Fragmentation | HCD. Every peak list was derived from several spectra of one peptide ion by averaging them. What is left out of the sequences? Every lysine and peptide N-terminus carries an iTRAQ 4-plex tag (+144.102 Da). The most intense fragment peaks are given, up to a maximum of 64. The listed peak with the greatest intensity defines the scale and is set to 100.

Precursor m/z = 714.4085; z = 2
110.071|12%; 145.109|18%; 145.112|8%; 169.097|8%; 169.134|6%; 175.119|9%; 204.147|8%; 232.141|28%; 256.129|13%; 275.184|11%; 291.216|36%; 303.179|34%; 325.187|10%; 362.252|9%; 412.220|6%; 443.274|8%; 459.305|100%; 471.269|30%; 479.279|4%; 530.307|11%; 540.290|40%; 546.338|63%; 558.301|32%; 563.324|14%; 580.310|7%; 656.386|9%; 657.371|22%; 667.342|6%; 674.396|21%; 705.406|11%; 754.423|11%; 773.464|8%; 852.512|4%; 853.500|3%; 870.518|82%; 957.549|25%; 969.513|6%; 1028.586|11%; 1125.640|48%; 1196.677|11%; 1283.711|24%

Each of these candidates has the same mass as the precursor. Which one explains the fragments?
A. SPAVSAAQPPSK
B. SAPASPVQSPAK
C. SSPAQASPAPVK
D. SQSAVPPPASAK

B; SAPASPVQSPAK.

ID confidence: 0.99
Fragment assignments: 145.109 cleaved tag, 169.097 internal AP, 204.147 a1, 232.141 b1, 256.129 internal PAS, 275.184 a2, 291.216 y1, 303.179 b2, 325.187 internal PVQ, 362.252 y2, 412.220 internal SPVQ, 443.274 a4, 459.305 y3, 471.269 b4, 479.279 y8++, 530.307 a5, 540.290 b5-H2O, 546.338 y4, 558.301 b5, 563.324 y10++, 580.310 internal PASPVQ, 656.386 y5-H2O, 657.371 y5-NH3, 674.396 y5, 705.406 precursor-H2O++, 754.423 b7, 773.464 y6, 852.512 y7-H2O, 870.518 y7, 957.549 y8, 969.513 b9, 1028.586 y9, 1125.640 y10, 1196.677 y11